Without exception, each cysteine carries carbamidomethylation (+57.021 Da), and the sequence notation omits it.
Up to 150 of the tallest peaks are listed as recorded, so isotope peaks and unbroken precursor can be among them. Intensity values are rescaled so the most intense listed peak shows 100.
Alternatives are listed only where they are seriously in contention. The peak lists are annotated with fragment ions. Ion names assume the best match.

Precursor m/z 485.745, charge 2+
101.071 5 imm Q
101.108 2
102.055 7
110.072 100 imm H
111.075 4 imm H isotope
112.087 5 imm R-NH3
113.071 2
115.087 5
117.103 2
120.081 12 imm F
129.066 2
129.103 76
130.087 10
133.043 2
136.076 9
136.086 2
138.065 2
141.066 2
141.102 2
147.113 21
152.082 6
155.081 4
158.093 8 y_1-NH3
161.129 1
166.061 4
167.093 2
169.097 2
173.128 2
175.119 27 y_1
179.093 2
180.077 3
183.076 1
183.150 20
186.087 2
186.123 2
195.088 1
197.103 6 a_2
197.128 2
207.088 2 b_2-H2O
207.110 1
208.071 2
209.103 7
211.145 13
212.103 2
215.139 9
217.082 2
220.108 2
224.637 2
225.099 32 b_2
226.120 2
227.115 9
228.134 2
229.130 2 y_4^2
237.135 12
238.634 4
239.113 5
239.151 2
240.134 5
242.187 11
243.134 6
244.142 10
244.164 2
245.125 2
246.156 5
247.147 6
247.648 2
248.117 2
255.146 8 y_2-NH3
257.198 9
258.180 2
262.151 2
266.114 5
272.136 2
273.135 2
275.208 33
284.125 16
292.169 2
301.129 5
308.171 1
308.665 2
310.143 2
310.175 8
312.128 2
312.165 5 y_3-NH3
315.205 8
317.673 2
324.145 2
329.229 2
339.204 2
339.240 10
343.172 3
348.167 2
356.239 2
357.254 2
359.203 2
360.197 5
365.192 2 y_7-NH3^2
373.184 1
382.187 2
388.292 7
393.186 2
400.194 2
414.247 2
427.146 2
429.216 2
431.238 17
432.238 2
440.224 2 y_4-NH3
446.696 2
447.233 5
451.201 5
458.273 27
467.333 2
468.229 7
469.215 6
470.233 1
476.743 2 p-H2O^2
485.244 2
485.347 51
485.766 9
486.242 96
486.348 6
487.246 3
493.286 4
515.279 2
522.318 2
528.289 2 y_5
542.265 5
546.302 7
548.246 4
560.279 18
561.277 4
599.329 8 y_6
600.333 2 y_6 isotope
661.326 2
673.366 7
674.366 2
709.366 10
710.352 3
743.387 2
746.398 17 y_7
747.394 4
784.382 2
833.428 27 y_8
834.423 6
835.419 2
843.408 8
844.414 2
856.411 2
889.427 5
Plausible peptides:
* HSFAAQGPR	confident, 99%
Modified residues: none
Elemental formula: C42H63N15O12
Monoisotopic mass: 969.4781 Da
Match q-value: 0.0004
Protein's organism: Neurospora crassa
Order not shown by the fragments: Q6-P8

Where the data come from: The analysed material came from Neurospora crassa. Conditions of this sample: strain: FGSC 2489; genotype: wild type; medium: Vogel's salts, pre-grown on 2% sucrose; treatment: cellobiose; dose: 0.5%; time: 2 minute. The proteins had been digested by trypsin. The mass spectrometer used for acquisition was Q Exactive.